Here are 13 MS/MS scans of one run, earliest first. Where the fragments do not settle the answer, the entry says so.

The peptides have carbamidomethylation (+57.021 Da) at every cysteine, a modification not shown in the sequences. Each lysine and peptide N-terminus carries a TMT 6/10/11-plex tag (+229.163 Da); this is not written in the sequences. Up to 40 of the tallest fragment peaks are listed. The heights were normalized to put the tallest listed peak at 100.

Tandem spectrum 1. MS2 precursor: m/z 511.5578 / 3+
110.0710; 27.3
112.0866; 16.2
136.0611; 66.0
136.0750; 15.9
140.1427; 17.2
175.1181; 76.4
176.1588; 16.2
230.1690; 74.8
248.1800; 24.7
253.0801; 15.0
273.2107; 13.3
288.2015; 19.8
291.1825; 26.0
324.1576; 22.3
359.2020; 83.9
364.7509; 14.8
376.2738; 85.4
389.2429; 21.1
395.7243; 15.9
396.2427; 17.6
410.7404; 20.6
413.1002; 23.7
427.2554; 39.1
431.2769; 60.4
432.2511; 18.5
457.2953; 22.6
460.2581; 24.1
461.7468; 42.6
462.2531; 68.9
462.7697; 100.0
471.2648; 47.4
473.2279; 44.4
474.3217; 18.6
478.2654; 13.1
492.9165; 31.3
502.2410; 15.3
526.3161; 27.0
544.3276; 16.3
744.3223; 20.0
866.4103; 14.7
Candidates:
1. AVGSM(+15.99)GGSS(+79.97)DPSR | uncertain
2. AVGSM(+15.99)GGS(+79.97)SDPSR | uncertain
These differ only in where the modification sits.
Assignments under the best match: {"112.0866": "imm. R-NH3", "175.1181": "y1", "230.1690": "whole tag", "273.2107": "a1", "359.2020": "y3", "457.2953": "b3", "526.3161": "b4-H2O", "544.3276": "b4", "744.3223": "y8-H3PO4"}

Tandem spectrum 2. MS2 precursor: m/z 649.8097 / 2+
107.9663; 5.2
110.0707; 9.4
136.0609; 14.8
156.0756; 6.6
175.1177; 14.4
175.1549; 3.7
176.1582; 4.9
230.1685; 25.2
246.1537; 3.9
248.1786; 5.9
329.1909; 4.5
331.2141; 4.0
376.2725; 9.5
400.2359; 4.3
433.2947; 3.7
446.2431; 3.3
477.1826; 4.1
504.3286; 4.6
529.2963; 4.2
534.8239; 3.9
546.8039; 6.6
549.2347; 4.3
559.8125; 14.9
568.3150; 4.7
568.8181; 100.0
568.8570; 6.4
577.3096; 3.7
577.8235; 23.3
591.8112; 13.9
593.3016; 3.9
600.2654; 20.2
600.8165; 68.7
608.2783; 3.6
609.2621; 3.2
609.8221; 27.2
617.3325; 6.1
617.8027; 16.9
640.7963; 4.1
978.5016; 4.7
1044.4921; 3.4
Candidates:
1. TS(+79.97)HSAIM(+15.99)AR | favoured
2. TSHS(+79.97)AIM(+15.99)AR | outside chance
These differ only in where the modification sits.
Assignments under the best match: {"110.0707": "imm. H", "175.1177": "y1", "230.1685": "whole tag", "246.1537": "y2", "329.1909": "y3-CH4SO", "331.2141": "b1", "400.2359": "b2-H3PO4", "577.3096": "y5", "600.8165": "prec-H3PO4^2", "640.7963": "prec-H2O^2"}

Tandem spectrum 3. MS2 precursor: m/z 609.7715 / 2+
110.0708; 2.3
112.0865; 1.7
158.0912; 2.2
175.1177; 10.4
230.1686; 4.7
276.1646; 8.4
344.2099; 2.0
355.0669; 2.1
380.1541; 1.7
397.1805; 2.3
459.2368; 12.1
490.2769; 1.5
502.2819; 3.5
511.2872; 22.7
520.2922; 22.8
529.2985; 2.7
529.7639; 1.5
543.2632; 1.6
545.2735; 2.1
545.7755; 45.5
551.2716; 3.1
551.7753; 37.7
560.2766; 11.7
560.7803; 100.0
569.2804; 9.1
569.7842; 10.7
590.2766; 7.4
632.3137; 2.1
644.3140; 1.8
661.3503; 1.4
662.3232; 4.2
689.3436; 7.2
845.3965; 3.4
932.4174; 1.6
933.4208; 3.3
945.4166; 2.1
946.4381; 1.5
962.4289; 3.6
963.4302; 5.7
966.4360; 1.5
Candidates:
1. NDMVSS(+79.97)TR | favoured
2. NDMVS(+79.97)STR | outside chance
These differ only in where the modification sits.
Assignments under the best match: {"112.0865": "imm. R-NH3", "158.0912": "y1-NH3", "175.1177": "y1", "230.1686": "whole tag", "276.1646": "y2", "344.2099": "b1", "459.2368": "b2", "560.7803": "prec-H3PO4^2", "590.2766": "b3", "661.3503": "a4", "662.3232": "y6-H3PO4", "689.3436": "b4", "845.3965": "b6-H3PO4", "946.4381": "b7-H3PO4"}

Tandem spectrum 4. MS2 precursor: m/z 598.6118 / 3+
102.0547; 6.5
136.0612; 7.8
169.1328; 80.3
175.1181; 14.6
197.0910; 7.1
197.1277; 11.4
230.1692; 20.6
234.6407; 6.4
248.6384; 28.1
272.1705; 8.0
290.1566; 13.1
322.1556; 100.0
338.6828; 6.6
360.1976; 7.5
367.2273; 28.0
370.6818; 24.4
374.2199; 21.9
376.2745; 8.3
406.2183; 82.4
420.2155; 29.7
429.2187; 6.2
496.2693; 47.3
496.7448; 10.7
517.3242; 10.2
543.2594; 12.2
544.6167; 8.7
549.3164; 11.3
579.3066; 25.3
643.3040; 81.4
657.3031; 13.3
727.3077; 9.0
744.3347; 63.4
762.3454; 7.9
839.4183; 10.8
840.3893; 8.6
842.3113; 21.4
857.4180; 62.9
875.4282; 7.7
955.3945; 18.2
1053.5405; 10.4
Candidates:
1. HEM(+15.99)PVISNNS(+79.97)ANR | secure
Explained intensity: 75%
Assignments: {"102.0547": "imm. E", "169.1328": "internal PV-CO", "175.1181": "y1", "197.1277": "internal PV", "230.1692": "whole tag", "248.6384": "b2^2", "322.1556": "b3^2", "360.1976": "y3", "367.2273": "b1", "370.6818": "b4^2", "420.2155": "b5^2", "429.2187": "y4-H3PO4", "496.2693": "b2", "543.2594": "y5-H3PO4", "579.3066": "b3-CH4SO", "643.3040": "b3", "657.3031": "y6-H3PO4", "744.3347": "y7-H3PO4", "839.4183": "b5", "842.3113": "y7", "857.4180": "y8-H3PO4", "955.3945": "y8", "1053.5405": "y10-H3PO4"}

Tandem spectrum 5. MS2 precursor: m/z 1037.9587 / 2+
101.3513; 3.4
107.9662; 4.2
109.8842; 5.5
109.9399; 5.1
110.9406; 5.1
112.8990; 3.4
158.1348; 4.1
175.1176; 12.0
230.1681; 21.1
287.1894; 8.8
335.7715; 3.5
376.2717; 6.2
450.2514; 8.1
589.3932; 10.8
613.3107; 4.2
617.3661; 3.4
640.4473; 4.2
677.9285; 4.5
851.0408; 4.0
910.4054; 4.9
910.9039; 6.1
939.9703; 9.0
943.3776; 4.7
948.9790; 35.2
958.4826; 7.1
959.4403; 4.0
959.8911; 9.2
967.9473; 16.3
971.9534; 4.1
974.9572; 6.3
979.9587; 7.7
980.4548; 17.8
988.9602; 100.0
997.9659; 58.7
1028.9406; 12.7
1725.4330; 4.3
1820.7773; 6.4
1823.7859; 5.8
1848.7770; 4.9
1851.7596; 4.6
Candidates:
1. GYYSY(+79.97)Y(+79.97)GNEGKR | uncertain
2. GYYS(+79.97)YY(+79.97)GNEGKR | outside chance
3. GYYS(+79.97)Y(+79.97)YGNEGKR | outside chance
These differ only in where the modification sits.
Assignments under the best match: {"175.1176": "y1", "230.1681": "whole tag", "287.1894": "b1", "450.2514": "b2", "589.3932": "y3", "613.3107": "b3", "943.3776": "b5", "988.9602": "prec-H3PO4^2", "1028.9406": "prec-H2O^2"}

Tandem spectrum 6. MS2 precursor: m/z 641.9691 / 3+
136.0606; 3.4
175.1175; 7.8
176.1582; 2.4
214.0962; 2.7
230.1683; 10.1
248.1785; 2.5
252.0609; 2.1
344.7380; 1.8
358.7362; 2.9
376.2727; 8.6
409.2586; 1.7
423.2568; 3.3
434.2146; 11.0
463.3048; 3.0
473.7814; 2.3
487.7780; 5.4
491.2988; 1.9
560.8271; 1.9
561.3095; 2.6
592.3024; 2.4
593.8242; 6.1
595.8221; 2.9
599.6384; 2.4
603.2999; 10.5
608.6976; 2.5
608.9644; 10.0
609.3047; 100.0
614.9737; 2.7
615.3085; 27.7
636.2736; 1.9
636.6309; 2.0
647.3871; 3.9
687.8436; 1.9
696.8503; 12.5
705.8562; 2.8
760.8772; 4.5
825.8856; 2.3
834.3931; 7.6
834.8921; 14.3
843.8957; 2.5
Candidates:
1. KEEEFS(+79.97)SDQMR | secure
Explained intensity: 55%
Assignments: {"175.1175": "y1", "230.1683": "whole tag", "358.7362": "b2^2", "423.2568": "b3^2", "434.2146": "y3", "487.7780": "b4^2", "561.3095": "b5^2", "595.8221": "b6-H3PO4^2", "609.3047": "prec-H3PO4^3", "636.2736": "y5", "696.8503": "b8-H3PO4^2", "760.8772": "b9-H3PO4^2"}

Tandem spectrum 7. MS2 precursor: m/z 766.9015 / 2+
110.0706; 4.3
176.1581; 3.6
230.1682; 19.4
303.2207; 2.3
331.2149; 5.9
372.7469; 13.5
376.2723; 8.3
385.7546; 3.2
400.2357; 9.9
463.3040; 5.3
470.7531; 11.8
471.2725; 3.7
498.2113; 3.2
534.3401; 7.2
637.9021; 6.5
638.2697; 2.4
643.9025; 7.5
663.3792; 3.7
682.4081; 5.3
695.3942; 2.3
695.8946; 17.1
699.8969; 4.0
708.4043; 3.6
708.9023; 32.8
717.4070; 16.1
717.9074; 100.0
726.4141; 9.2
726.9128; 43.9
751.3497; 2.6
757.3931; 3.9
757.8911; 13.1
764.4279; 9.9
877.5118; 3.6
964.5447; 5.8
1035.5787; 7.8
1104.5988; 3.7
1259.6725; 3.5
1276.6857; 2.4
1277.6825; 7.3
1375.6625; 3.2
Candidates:
1. TS(+79.97)ASITEASK | secure
Explained intensity: 52%
Assignments: {"230.1682": "whole tag", "303.2207": "a1", "331.2149": "b1", "376.2723": "y1", "400.2357": "b2-H3PO4", "463.3040": "y2", "471.2725": "b3-H3PO4", "498.2113": "b2", "534.3401": "y3", "638.2697": "b4-H2O", "663.3792": "y4", "717.9074": "prec-H3PO4^2", "751.3497": "b5-H2O", "757.8911": "prec-H2O^2", "764.4279": "y5", "877.5118": "y6", "964.5447": "y7", "1035.5787": "y8", "1104.5988": "y9-H3PO4"}

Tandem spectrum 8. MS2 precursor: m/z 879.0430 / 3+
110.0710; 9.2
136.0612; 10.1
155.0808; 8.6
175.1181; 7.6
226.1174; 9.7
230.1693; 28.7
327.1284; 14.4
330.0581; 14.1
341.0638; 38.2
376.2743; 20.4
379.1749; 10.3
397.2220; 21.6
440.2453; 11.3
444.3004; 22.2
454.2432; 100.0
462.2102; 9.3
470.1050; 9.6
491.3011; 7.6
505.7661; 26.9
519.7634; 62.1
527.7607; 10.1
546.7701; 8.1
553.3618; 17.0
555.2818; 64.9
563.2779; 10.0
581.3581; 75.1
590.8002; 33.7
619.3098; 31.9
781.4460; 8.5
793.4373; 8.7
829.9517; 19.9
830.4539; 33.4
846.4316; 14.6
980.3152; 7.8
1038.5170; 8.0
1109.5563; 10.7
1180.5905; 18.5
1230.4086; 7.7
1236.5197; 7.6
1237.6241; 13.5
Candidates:
1. TLHPDNMAAGPASYGM(+15.99)TDT(+79.97)M(+15.99)GR | probable
2. TLHPDNMAAGPASYGM(+15.99)T(+79.97)DTM(+15.99)GR | outside chance
These differ only in where the modification sits.
Explained intensity: 72%
Assignments under the best match: {"110.0710": "imm. H", "155.0808": "internal GP", "175.1181": "y1", "226.1174": "internal AGP", "230.1693": "whole tag", "327.1284": "internal PDN", "379.1749": "y3", "397.2220": "b5^2", "444.3004": "b2", "454.2432": "b6^2", "462.2102": "y4-H3PO4", "519.7634": "b7^2", "546.7701": "b8-NH3^2", "553.3618": "a3", "555.2818": "b8^2", "581.3581": "b3", "590.8002": "b9^2", "619.3098": "b10^2", "793.4373": "b5", "980.3152": "y8", "1038.5170": "b7", "1109.5563": "b8", "1180.5905": "b9", "1230.4086": "y10", "1237.6241": "b10"}

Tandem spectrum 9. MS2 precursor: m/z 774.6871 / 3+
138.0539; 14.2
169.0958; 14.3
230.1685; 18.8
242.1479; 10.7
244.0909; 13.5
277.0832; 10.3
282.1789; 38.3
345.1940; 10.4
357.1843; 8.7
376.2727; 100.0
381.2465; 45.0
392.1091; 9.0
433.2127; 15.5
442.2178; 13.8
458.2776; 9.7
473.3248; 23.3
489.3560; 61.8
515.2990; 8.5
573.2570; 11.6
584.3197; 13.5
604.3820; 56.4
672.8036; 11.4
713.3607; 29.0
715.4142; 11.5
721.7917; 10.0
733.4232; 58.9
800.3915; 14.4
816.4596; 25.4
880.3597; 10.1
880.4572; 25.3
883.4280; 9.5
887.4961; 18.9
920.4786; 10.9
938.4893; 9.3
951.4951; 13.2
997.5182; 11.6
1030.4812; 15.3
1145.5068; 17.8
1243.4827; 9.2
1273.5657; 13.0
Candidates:
1. DIGS(+79.97)ESTEDQAM(+15.99)EDIK | secure
Explained intensity: 69%
Assignments: {"230.1685": "whole tag", "244.0909": "internal DQ", "277.0832": "internal M(+15.99)E", "345.1940": "b1", "376.2727": "y1", "392.1091": "internal M(+15.99)ED", "458.2776": "b2", "489.3560": "y2", "515.2990": "b3", "584.3197": "b4-H3PO4", "604.3820": "y3", "713.3607": "b5-H3PO4", "715.4142": "y4-H2O", "733.4232": "y4", "800.3915": "b6-H3PO4", "816.4596": "y5-CH4SO", "880.3597": "b6-H2O", "880.4572": "y5", "887.4961": "y6-CH4SO", "951.4951": "y6", "1030.4812": "b8-H3PO4", "1145.5068": "b9-H3PO4", "1243.4827": "b9", "1273.5657": "b10-H3PO4"}

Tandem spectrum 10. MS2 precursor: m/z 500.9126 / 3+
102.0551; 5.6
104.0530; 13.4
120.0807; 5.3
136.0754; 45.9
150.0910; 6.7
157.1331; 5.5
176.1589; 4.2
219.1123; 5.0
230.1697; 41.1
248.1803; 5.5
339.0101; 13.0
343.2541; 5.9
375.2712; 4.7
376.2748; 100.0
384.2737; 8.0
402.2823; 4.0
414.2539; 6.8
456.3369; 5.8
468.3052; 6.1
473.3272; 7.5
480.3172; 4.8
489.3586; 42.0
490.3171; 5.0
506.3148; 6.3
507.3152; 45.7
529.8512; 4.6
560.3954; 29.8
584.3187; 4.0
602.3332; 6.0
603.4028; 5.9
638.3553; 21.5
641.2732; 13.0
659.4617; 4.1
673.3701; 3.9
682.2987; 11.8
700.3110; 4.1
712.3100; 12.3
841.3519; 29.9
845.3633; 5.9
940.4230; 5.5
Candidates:
1. TT(+79.97)STYMMK | uncertain
2. T(+79.97)TSTYMMK | uncertain
3. TTS(+79.97)TYMMK | outside chance
These differ only in where the modification sits.
Assignments under the best match: {"104.0530": "imm. M", "136.0754": "imm. Y", "230.1697": "whole tag", "376.2748": "y1", "414.2539": "b2-H3PO4", "507.3152": "y2", "602.3332": "b4-H3PO4", "638.3553": "y3", "682.2987": "b4-H2O", "700.3110": "b4", "845.3633": "b5-H2O"}

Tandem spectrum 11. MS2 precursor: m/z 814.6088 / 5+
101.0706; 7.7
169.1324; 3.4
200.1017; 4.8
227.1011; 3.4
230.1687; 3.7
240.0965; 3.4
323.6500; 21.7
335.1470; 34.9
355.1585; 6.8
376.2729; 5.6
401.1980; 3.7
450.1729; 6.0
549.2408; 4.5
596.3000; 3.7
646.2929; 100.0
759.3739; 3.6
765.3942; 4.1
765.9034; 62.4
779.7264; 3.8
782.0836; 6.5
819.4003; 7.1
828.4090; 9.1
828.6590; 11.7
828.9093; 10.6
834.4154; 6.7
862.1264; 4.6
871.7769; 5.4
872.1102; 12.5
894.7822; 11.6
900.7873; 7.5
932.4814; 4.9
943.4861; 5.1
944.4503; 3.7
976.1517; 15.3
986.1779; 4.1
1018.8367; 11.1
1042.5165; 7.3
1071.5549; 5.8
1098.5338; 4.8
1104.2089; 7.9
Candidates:
1. ASNESTITTTNKVVGSAHYLS(+79.97)PEQAQGIPVDCR | uncertain
2. ASNESTITT(+79.97)TNKVVGSAHYLSPEQAQGIPVDCR | outside chance
3. ASNESTITTT(+79.97)NKVVGSAHYLSPEQAQGIPVDCR | outside chance
4. ASNESTIT(+79.97)TTNKVVGSAHYLSPEQAQGIPVDCR | outside chance
These differ only in where the modification sits.
Assignments under the best match: {"101.0706": "imm. Q", "200.1017": "internal QA", "227.1011": "internal PE", "230.1687": "whole tag", "323.6500": "y5^2", "335.1470": "y2", "355.1585": "internal PEQ", "450.1729": "y3", "549.2408": "y4", "646.2929": "y5", "759.3739": "y6", "819.4003": "b6", "900.7873": "b21^3", "932.4814": "b7", "944.4503": "y8", "976.1517": "b23^3", "1018.8367": "b24^3", "1042.5165": "b25^3", "1104.2089": "b27^3"}

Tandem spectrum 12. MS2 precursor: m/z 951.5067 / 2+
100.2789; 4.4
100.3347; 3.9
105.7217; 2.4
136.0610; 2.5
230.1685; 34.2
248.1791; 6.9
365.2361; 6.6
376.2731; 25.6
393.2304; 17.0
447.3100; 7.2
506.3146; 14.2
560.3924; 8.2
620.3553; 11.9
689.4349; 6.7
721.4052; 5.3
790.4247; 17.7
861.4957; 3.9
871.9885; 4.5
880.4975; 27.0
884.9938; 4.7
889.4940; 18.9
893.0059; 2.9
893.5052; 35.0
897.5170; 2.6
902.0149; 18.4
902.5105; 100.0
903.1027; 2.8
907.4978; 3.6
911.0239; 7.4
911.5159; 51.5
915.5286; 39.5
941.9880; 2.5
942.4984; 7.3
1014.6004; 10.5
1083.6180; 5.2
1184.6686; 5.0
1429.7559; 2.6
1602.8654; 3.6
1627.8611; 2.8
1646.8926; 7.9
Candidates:
1. YLNTS(+79.97)VPEELAK | secure
Explained intensity: 63%
Assignments: {"230.1685": "whole tag", "365.2361": "a1", "376.2731": "y1", "393.2304": "b1", "447.3100": "y2", "506.3146": "b2", "560.3924": "y3", "620.3553": "b3", "689.4349": "y4", "721.4052": "b4", "790.4247": "b5-H3PO4", "889.4940": "b6-H3PO4", "897.5170": "y6-H2O", "902.5105": "prec-H3PO4^2", "915.5286": "y6", "942.4984": "prec-H2O^2", "1014.6004": "y7", "1083.6180": "y8-H3PO4", "1184.6686": "y9-H3PO4"}

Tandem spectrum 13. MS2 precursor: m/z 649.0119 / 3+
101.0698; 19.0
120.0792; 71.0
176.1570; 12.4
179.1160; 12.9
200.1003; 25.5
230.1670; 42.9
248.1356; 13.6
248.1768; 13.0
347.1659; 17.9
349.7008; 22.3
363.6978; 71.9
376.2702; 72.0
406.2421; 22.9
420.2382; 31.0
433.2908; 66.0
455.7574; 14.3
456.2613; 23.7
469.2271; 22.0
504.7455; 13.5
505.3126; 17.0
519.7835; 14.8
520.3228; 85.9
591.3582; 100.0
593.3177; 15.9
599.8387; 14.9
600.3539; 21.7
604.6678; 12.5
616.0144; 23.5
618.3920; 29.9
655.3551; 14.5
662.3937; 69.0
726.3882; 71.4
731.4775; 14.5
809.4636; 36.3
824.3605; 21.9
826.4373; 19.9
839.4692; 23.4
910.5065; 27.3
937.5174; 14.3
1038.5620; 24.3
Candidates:
1. S(+79.97)TPASAIAQFAASGK | uncertain
2. ST(+79.97)PASAIAQFAASGK | outside chance
3. STPAS(+79.97)AIAQFAASGK | outside chance
These differ only in where the modification sits.
Assignments under the best match: {"101.0698": "imm. Q", "120.0792": "imm. F", "200.1003": "internal AQ", "230.1670": "whole tag", "347.1659": "internal AQF", "376.2702": "y1", "433.2908": "y2", "520.3228": "y3", "591.3582": "y4", "655.3551": "b5-H3PO4", "662.3937": "y5", "726.3882": "b6-H3PO4", "809.4636": "y6", "824.3605": "b6", "839.4692": "b7-H3PO4", "910.5065": "b8-H3PO4", "937.5174": "y7", "1038.5620": "b9-H3PO4"}

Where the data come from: This one is from Clostridium acetobutylicum. Sample details: medium: P2 fermentation medium. The proteins had been digested by trypsin. Peptides were fragmented with HCD and the spectra were recorded on Q Exactive.